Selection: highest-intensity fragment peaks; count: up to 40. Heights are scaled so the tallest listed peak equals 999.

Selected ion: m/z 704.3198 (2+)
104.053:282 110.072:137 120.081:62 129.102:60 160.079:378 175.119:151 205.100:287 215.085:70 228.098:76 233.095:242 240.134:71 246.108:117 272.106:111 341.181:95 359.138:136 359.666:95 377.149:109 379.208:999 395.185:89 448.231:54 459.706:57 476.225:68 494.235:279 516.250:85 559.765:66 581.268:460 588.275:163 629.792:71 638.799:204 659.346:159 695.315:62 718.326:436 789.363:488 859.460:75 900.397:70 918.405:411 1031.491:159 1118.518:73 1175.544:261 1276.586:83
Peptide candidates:
  MTGSLEAHSN[Deamidated]GFR	secure
Calculated monoisotopic mass: 1406.6249 Da
Precursor mass error: +0.1 ppm
Intensity explained: 88%
Bonds covered: 11 of 12
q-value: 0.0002
Neutral mass: 1406.625 Da
Order taken from the database: G11-F12
Peak labels:
- y1, 175.119
- y3, 379.208
- y4, 494.235
- y5, 581.268
- y6, 718.326
- y6²⁺, 359.666
- y7, 789.363
- y7²⁺, 395.185
- y8, 918.405
- y8²⁺, 459.706
- y9, 1031.491
- y9²⁺, 516.250
- y10, 1118.518
- y10²⁺, 559.765
- y11, 1175.544
- y11²⁺, 588.275
- y12, 1276.586
- y12²⁺, 638.799
- b2, 233.095
- b4, 377.149
- y4-H2O, 476.225
- y8-H2O, 900.397
- y12-H2O²⁺, 629.792
- b2-H2O, 215.085
- b3-H2O, 272.106
- b4-H2O, 359.138
- a2, 205.100
- p-H2O²⁺, 695.315
- int. TGS-H2O, 228.098
- int. TGS, 246.108
- M immonium, 104.053
- H immonium, 110.072
- F immonium, 120.081

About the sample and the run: The sample originates from Drosophila melanogaster. Enzyme: trypsin. Fragmentation: HCD; instrument: Q Exactive.